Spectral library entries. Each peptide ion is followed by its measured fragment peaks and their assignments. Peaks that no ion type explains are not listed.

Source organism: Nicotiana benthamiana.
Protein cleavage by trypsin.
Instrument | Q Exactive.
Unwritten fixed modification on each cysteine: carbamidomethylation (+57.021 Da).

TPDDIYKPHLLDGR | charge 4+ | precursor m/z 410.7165
110.071|23 <imm(H)>
136.076|75 <imm(Y)>
158.092|11 <y1-NH3+>
171.113|15 <a2+>
175.119|39 <y1+>
232.140|100 <y2+>
328.113|54 <int(PDD)>
344.144|16 <int(DDI)>
347.166|31 <y3+>
355.699|24 <y6++>
385.452|10 <y13++++>
385.705|10 <y13++++ M+1>
404.227|40 <y7++>
429.161|8 <b4+>
441.196|9 <int(PDDI)>
460.250|35 <y4+>
468.273|11 <y8++>
513.603|15 <y13+++>
549.806|11 <y9++>
573.335|29 <y5+>
606.349|8 <y10++>
663.863|11 <y11++>
710.391|12 <y6+>
721.373|20 <y12++>
807.446|86 <y7+>
ID confidence: confident, 99%

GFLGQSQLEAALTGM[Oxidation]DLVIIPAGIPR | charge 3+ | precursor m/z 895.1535
101.072|3 <imm(Q)>
120.081|16 <imm(F)>
175.119|6 <y1+>
177.102|7 <a2+>
183.149|4 <int(IP-CO)>
185.164|4 <int(LV-CO)>
197.129|3 <int(LT-H2O)>
201.124|3 <int(DL-CO)>
205.066|4 <int(GM[Oxidation])>
205.097|9 <b2+>
211.144|8 <int(IP)>
213.160|5 <int(LV)>
215.139|5 <int(LT)>
226.118|5 <int(PAG)>
229.119|3 <int(DL)>
243.134|3 <int(LE)>
255.145|6 <y2-NH3+>
263.069|6 <int(M[Oxidation]D)>
272.172|14 <y2+>
299.172|4 <int(LGQ)>
305.687|12 <y6++>
318.181|7 <b3+>
320.091|14 <int(GM[Oxidation]D)>
339.204|4 <int(IPAG)>
421.138|21 <int(TGM[Oxidation]D)>
433.176|3 <int(GM[Oxidation]DL)>
442.278|4 <y4+>
486.240|3 <b5-NH3+>
503.264|4 <b5+>
513.317|5 <y5+>
610.367|100 <y6+>
700.348|3 <b7-H2O+>
718.347|5 <b7+>
723.451|41 <y7+>
831.437|7 <b8+>
836.535|74 <y8+>
935.603|38 <y9+>
960.482|5 <b9+>
1031.517|7 <b10+>
1048.687|5 <y10+>
1084.536|4 <b11-H2O+>
1102.555|9 <b11+>
1163.720|7 <y11+>
1215.639|8 <b12+>
1316.682|4 <b13+>
ID confidence: confident, 99%

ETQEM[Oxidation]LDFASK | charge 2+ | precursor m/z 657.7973
101.071|38 <imm(Q)>
102.055|19 <a1+>
120.081|100 <imm(F)>
129.102|78 <y1-H2O+>
130.086|17 <y1-NH3+>
147.113|37 <y1+>
203.103|8 <a2+>
213.087|18 <b2-H2O+>
234.144|38 <y2+>
305.181|29 <y3+>
341.145|20 <b3-H2O+>
452.249|29 <y4+>
470.189|11 <b4-H2O+>
533.746|14 <y9-H2O++>
567.277|28 <y5+>
680.362|26 <y6+>
827.402|16 <y7+>
892.434|14 <y8-CH4SO+>
956.440|22 <y8+>
ID confidence: confident, 99%